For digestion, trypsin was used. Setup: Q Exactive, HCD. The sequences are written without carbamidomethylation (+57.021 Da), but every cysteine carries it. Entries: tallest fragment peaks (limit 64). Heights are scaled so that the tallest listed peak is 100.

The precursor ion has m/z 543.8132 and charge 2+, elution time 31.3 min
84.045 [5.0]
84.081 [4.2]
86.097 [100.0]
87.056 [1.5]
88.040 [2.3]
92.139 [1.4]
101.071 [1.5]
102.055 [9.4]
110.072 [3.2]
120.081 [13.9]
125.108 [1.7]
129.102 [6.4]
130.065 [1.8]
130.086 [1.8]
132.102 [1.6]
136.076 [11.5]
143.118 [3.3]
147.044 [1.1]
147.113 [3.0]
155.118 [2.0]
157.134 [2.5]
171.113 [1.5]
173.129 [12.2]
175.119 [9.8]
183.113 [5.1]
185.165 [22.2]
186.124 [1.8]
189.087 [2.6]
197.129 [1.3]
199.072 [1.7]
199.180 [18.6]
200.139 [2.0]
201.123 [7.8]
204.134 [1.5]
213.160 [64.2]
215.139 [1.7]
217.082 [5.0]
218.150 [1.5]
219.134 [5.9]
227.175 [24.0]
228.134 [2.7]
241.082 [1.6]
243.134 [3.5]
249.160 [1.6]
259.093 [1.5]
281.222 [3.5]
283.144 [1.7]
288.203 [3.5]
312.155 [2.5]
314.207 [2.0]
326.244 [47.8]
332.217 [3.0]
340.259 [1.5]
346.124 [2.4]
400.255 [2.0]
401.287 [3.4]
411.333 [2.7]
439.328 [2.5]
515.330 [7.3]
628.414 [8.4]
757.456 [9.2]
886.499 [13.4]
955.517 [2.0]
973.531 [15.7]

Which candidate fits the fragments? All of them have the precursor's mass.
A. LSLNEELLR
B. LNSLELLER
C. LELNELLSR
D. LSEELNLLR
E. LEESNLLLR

D, sequence LSEELNLLR.

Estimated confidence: 99%
Fragment annotation: y1 +R at 175.119; y2 +L at 288.203; y3 +L at 401.287; y4 +N at 515.330; y5 +L at 628.414; y6 +E at 757.456; y7 +E at 886.499; y8 +S at 973.531; b2 +LS at 201.123; y8-H2O at 955.517; b2-H2O at 183.113; b3-H2O at 312.155; a2 at 173.129; SEE internal at 346.124; immonium E-H2O at 84.045; immonium L/I at 86.097; immonium N at 87.056; immonium E at 102.055